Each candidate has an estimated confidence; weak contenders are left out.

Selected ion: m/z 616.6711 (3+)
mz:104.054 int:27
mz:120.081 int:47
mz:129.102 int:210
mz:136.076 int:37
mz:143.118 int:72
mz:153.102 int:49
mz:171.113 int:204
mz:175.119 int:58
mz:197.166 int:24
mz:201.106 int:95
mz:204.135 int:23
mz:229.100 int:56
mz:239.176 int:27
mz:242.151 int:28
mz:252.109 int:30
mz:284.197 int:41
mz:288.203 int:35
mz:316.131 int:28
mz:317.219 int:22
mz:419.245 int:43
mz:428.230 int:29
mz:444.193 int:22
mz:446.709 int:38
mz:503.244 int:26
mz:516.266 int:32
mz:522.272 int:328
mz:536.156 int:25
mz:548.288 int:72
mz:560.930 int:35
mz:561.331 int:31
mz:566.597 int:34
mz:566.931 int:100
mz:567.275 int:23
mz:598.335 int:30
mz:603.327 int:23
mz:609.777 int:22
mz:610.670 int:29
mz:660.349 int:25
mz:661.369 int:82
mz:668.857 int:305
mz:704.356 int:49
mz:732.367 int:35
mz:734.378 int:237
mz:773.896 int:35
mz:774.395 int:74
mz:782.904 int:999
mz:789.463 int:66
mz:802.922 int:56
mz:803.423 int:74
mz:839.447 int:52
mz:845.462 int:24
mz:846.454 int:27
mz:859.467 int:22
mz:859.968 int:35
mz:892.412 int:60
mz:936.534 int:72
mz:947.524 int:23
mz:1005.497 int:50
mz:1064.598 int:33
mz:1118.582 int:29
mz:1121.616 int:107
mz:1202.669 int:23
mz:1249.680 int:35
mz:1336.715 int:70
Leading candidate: VAIPMSQGQFKIEMIR - 99%
Formula: C82H138N22O22S2
Share of listed intensity explained: 71%
Bond coverage: 14 of 15
Protein match: H(2)/formate:CoB-CoM heterodisulfide,ferredoxin reductase subunit A (hdrA, Q6LWL2)
Species: Methanococcus maripaludis
Observed mass: 1846.991 Da
Peptide ends: one end was not made by the enzyme
Order not shown by the fragments: V1-A2
Peak labels: y1+ at 175.119, y2+ at 288.203, y3+ at 419.245, y4+ at 548.288, y5+ at 661.369, y6+ at 789.463, y7+ at 936.534, y8+ at 1064.598, y9+ at 1121.616, y10+ at 1249.680, y11+ at 1336.715, y11++ at 668.857, y12++ at 734.378, y13++ at 782.904, y13+++ at 522.272, y14++ at 839.447, b2+ at 171.113, b3+ at 284.197, y11-NH3++ at 660.349, y13-H2O++ at 773.896, y13-NH3++ at 774.395, b2-H2O+ at 153.102, a2+ at 143.118, p-H2O+++ at 610.670, internal PM-CO at 201.106, internal PM at 229.100, internal PMS at 316.131, internal PMSQ at 444.193, imm M at 104.054, imm F at 120.081

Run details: Organisms in this study: Nitratidesulfovibrio vulgaris str. Hildenborough and Methanococcus maripaludis S2. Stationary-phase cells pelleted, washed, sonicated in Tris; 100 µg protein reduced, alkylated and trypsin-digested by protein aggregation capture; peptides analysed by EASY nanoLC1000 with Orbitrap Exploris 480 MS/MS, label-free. The proteins underwent trypsin digestion. MS/MS on Orbitrap Exploris 480, fragmentation by HCD.